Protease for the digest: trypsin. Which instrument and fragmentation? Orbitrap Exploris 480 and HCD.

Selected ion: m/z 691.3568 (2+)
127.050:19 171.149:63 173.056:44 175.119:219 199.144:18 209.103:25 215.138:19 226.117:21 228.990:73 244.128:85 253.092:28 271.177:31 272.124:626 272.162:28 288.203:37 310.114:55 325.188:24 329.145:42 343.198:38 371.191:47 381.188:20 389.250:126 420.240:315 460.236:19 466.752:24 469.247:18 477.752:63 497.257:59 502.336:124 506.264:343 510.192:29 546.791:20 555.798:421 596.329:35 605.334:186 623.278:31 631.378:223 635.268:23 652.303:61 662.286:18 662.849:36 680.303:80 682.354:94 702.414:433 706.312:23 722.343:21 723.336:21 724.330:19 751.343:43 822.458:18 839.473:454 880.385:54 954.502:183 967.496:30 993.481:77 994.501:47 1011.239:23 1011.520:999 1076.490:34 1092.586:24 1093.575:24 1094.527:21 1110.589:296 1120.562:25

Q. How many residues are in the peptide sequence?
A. It contains 13 residues.

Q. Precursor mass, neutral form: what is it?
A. Computed: 1380.699 Da. Method: (m/z − 1.00728) × 2.

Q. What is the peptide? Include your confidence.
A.
1. GDVVGDHAEITIR, 99%

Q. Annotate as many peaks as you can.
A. 171.15 internal VV-CO | 173.06 b2+ | 175.12 y1+ | 199.14 internal VV | 209.10 internal HA | 215.14 internal IT | 244.13 a3+ | 253.09 internal DH | 271.18 y2-NH3+ | 272.12 b3+ | 288.20 y2+ | 310.11 internal GDH | 343.20 y6-NH3++ | 371.19 b4+ | 389.25 y3+ | 420.24 y7++ | 477.75 y8++ | 497.26 y9-H2O++ | 502.34 y4+ | 506.26 y9++ | 546.79 y10-H2O++ | 555.80 y10++ | 596.33 y11-H2O++ | 605.33 y11++ | 631.38 y5+ | 652.30 a7+ | 662.29 b7-H2O+ | 662.85 y12++ | 680.30 b7+ | 682.35 prec-H2O++ | 702.41 y6+ | 751.34 b8+ | 839.47 y7+ | 880.39 b9+ | 954.50 y8+ | 994.50 y9-NH3+ | 1011.52 y9+ | 1076.49 b11-H2O+ | 1092.59 y10-H2O+ | 1093.58 y10-NH3+ | 1110.59 y10+

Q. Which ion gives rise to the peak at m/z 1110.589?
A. At m/z 1110.589 the ion is y10+, which denotes the last 10 residues (VGDHAEITIR), charge 1+.

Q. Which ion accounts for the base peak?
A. m/z 1011.520: y9+, the last 9 residues (GDHAEITIR), charge 1+.